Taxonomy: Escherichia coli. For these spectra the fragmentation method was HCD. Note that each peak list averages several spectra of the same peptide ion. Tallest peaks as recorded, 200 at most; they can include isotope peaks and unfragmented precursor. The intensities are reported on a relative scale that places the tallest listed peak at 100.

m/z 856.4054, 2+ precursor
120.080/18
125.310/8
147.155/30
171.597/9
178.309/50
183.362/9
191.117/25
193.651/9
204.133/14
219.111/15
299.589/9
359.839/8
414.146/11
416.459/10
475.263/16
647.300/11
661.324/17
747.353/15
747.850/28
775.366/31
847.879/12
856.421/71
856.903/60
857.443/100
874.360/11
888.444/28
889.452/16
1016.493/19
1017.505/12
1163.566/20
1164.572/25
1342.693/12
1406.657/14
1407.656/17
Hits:
#1 AFSGGEFQLNADRDGK [0.99]
Modified residues: none | Formula: C73H110N22O26 | Intensity explained: 41% | Source protein: Protein YdgA (ydgA, P77804) | Position in protein: 172-187 | Taxon: Escherichia coli
Ion assignments: y2 +GK at 204.133 | y4 +RD at 475.263 | y6 +AD at 661.324 | y7 +N at 775.366 | y8 +L at 888.444 | y9 +Q at 1016.493 | y10 +F at 1163.566 | y13 +GGE at 1406.657 | y14++ +S at 747.353 | b2 +AF at 219.111 | a2 at 191.117 | parent-NH3++ at 847.879 | immonium F at 120.080 | y8 M+1 at 889.452 | y9 M+1 at 1017.505 | y10 M+1 at 1164.572 | y13 M+1 at 1407.656